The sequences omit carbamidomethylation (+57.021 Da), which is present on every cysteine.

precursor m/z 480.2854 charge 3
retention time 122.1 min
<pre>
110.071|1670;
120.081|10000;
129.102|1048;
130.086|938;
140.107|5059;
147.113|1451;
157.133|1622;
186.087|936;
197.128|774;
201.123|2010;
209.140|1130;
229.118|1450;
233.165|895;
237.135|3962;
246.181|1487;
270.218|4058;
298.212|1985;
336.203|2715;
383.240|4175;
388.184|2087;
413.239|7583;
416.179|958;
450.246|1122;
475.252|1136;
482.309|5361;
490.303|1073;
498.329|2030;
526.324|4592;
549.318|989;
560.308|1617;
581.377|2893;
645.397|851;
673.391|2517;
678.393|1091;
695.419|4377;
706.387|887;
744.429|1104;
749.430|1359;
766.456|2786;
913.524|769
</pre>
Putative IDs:
1) (+56.03)-KLDLFANVVHVK - 50%
2) K(+56.03)LDLFANVVHVK - 40%
The site of the modification is ambiguous.
Source protein: Isocitrate dehydrogenase [NAD] subunit beta, mitochondrial (IDH3B, O43837)
Location: 135-146
Observed mass: 1437.834 Da
Fragment ions under the best match:
<pre>
110.071|1670 [immonium H];
120.081|10000 [immonium F];
129.102|1048 [y1-H2O+];
130.086|938 [y1-NH3+];
140.107|5059 [?];
147.113|1451 [y1+];
157.133|1622 [a1+];
186.087|936 [int AN];
197.128|774 [?];
201.123|2010 [int LD-CO];
209.140|1130 [int VH-CO];
229.118|1450 [int LD];
233.165|895 [?];
237.135|3962 [int VH];
246.181|1487 [y2+];
270.218|4058 [a2+];
298.212|1985 [b2+];
336.203|2715 [int VVH];
383.240|4175 [y3+];
388.184|2087 [?];
413.239|7583 [b3+];
416.179|958 [?];
450.246|1122 [int NVVH];
475.252|1136 [?];
482.309|5361 [y4+];
490.303|1073 [?];
498.329|2030 [a4+];
526.324|4592 [b4+];
549.318|989 [?];
560.308|1617 [?];
581.377|2893 [y5+];
645.397|851 [a5+];
673.391|2517 [b5+];
678.393|1091 [y6-NH3+];
695.419|4377 [y6+];
706.387|887 [?];
744.429|1104 [b6+];
749.430|1359 [y7-NH3+];
766.456|2786 [y7+];
913.524|769 [y8+]
</pre>

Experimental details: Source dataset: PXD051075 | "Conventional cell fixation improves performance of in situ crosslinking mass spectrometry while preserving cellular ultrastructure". The study covers Escherichia coli and Homo sapiens. Experimental condition: strain: A549; material: cells; treatment: no fixation; dose: 1 mM labeling reagent; time: 30 min labeling; medium: Ham's F-12K with 10% FBS. Cleaved with trypsin. Instrument = Orbitrap Eclipse; fragmentation = HCD.